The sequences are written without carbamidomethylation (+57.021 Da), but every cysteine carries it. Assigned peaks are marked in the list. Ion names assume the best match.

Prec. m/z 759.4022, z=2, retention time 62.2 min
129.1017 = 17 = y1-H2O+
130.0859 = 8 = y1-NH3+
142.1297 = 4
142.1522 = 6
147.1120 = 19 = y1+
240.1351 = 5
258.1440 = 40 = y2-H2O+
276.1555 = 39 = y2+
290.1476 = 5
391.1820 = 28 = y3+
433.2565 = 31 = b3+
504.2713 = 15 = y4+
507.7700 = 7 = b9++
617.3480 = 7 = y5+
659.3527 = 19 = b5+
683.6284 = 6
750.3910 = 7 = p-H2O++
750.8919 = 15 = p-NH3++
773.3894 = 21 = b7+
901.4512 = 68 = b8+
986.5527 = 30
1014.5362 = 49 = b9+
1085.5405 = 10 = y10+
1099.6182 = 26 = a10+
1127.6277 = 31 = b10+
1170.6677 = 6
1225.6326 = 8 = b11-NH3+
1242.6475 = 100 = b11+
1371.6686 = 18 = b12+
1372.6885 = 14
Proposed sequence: RLYPEGGQLLDEK (0.99)
Mods: none
Precursor mass error: +0.8 ppm
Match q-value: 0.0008
Source protein: Sestrin-2 (SESN2, P58004)
Organism: Homo sapiens
Specificity: one end was not made by the enzyme
Residues whose order the peaks leave open: R1-Y3, P4-E5

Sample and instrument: Species: Homo sapiens. Experimental condition: strain: HepG2; material: cell lysate; extract: anti-Flag pull-down; time: 24 h after adenovirus. Protease for the digest: trypsin. Measured on Orbitrap Fusion (HCD).